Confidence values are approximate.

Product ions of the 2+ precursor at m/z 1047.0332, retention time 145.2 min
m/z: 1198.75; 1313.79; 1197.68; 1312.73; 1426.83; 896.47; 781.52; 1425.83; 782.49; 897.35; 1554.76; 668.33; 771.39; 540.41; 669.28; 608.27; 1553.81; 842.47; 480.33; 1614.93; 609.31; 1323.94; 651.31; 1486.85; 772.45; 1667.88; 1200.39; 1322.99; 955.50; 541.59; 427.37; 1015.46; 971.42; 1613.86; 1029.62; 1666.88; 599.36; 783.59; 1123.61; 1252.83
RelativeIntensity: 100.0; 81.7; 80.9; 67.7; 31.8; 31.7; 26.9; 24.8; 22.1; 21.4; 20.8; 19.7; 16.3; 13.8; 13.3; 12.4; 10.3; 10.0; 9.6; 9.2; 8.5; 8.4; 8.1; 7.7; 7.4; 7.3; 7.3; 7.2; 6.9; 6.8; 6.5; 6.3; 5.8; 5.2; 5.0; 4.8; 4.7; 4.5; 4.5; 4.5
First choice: ALLELQLDPEEAYQSFAR
Probability correct: 99%
Formula: C94H145N23O31 | Calculated monoisotopic mass: 2092.0477 Da | Error: +2.0 ppm | Intensity explained: 53% | Bonds covered: 10 of 17 | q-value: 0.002 | Residues whose order the peaks leave open: A1-E4, P9-E10, S15-R18
Ions assigned: 427.37 b4, 480.33 y4, 540.41 b5, 599.36 y10^2, 608.27 y5, 651.31 b6-17, 668.33 b6, 771.39 y6, 772.45 y6 13C, 781.52 b7, 842.47 y7, 896.47 b8, 897.35 b8 13C, 971.42 y8, 1197.68 y10, 1312.73 y11, 1322.99 b12, 1425.83 y12, 1553.81 y13, 1613.86 b14, 1666.88 y14

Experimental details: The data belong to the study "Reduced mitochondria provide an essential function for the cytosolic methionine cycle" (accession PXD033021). Material from Paratrimastix pyriformis was analysed. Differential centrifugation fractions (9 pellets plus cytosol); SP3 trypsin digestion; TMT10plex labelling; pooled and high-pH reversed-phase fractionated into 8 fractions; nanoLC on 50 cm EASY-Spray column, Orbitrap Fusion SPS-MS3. Proteins were cut into peptides with trypsin. Instrument = Orbitrap Fusion; fragmentation = CID. Low-resolution MS/MS; allow 0.5 m/z on fragment masses.